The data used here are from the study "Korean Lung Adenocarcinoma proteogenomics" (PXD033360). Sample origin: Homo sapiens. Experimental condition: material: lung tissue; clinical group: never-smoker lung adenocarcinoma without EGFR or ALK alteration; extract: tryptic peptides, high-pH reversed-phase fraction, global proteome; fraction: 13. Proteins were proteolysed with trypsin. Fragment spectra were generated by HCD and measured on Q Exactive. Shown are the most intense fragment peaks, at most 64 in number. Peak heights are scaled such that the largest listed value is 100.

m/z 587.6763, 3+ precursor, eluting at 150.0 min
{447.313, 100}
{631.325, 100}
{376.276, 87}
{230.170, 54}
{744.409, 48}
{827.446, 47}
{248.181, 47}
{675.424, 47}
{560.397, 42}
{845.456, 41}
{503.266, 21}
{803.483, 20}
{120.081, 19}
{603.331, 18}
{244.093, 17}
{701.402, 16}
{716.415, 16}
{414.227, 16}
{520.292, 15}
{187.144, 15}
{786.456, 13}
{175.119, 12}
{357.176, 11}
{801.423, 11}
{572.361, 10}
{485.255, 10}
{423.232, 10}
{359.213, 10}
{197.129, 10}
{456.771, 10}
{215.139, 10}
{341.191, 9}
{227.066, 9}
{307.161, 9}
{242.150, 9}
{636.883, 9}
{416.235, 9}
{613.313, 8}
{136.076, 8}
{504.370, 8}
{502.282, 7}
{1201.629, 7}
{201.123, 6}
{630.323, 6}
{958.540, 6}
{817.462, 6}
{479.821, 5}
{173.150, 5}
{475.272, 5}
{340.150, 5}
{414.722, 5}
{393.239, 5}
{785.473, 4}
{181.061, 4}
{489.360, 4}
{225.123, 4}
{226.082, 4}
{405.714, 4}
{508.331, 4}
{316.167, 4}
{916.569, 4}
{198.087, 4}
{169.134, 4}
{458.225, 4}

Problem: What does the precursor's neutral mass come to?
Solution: Neutral mass = 3 × (m/z − 1.00728) = 1760.007 Da.

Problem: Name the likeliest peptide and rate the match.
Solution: {"[TMT6plex]-EGSQLTLQDLAK[TMT6plex]": "very strong, 99%"}

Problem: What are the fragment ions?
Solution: 187.144: internal LT-CO | 197.129: internal LT-H2O | 215.139: internal LT | 230.170: whole tag | 242.150: internal QL | 244.093: internal QD | 357.176: internal LQD | 359.213: b1 | 376.276: y1 | 393.239: y5-H2O++ | 416.235: b2 | 447.313: y2 | 458.225: internal TLQD | 475.272: a3 | 485.255: b3-H2O | 503.266: b3 | 560.397: y3 | 603.331: a4 | 613.313: b4-H2O | 631.325: b4 | 675.424: y4 | 716.415: a5 | 744.409: b5 | 785.473: y5-H2O | 786.456: y5-NH3 | 803.483: y5 | 817.462: a6 | 827.446: b6-H2O | 845.456: b6 | 916.569: y6 | 958.540: b7 | 1201.629: b9

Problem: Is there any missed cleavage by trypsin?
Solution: Missed cleavages: none.

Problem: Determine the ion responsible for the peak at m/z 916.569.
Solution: Identity of m/z 916.569: y6 - the last 6 residues (LQDLAK), charge 1+.